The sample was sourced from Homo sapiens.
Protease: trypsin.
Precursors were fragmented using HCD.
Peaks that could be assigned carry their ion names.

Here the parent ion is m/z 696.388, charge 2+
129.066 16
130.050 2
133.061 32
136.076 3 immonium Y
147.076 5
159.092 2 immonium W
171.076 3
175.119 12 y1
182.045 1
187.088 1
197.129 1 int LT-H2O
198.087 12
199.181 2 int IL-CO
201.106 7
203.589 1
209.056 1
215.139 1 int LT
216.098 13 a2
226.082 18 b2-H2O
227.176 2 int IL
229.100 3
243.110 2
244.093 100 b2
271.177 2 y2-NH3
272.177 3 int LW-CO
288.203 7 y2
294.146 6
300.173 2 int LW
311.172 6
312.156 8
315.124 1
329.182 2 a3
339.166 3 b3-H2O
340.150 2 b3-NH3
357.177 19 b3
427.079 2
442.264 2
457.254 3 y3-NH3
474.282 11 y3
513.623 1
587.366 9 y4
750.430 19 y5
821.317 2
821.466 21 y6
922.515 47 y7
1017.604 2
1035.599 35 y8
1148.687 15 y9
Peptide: N[+0.9840]QILTAYLWIR
Probability: 0.55
Close rivals: NQ[+0.9840]ILTAYLWIR (prob. 0.40)
Source protein: Neuronal acetylcholine receptor subunit alpha-9 (CHRNA9, Q9UGM1)
Precursor neutral mass: 1390.761 Da